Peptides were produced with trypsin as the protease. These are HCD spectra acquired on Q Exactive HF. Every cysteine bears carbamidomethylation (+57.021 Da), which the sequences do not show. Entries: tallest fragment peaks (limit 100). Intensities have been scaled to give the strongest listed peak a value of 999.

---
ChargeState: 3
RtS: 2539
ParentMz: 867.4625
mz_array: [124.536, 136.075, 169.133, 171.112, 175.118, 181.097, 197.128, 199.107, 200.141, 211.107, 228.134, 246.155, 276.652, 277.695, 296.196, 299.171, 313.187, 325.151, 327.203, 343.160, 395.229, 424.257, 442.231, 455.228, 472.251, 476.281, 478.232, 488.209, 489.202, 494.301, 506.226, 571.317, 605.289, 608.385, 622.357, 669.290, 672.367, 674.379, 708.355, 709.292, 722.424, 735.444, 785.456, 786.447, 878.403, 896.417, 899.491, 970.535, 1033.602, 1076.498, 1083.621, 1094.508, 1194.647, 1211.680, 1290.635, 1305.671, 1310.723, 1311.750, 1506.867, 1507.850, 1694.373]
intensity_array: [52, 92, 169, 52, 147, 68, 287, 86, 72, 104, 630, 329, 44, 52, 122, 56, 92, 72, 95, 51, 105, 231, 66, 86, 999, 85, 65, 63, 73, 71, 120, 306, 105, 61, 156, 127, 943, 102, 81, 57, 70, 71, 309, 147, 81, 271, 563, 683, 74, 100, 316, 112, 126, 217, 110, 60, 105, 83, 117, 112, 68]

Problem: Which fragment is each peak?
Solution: immonium Y = 136.075; internal PV-CO = 169.133; internal PT-CO = 171.112; y1 = 175.118; internal PT-H2O = 181.097; internal PV = 197.128; internal PT = 199.107; a2 = 200.141; b2-NH3 = 211.107; b2 = 228.134; y2 = 246.155; internal PVV = 296.196; internal LAN = 299.171; internal QLA = 313.187; b3 = 327.203; internal QVD = 343.160; internal PTPV = 395.229; internal PVVQ = 424.257; b4 = 442.231; y4-NH3 = 455.228; y4 = 472.251; internal QVDY = 506.226; y5 = 571.317; b5 = 605.289; internal PTPVVQ = 622.357; y6 = 672.367; y7 = 785.456; b8-H2O = 878.403; b8 = 896.417; y8 = 899.491; y9 = 970.535; b10-H2O = 1076.498; y10 = 1083.621; b10 = 1094.508; y11-NH3 = 1194.647; y11 = 1211.680; b12 = 1290.635; y12 = 1310.723; y14 = 1506.867

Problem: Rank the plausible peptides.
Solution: VQVDYYGAPTPVVQLANITVPEAR (99%)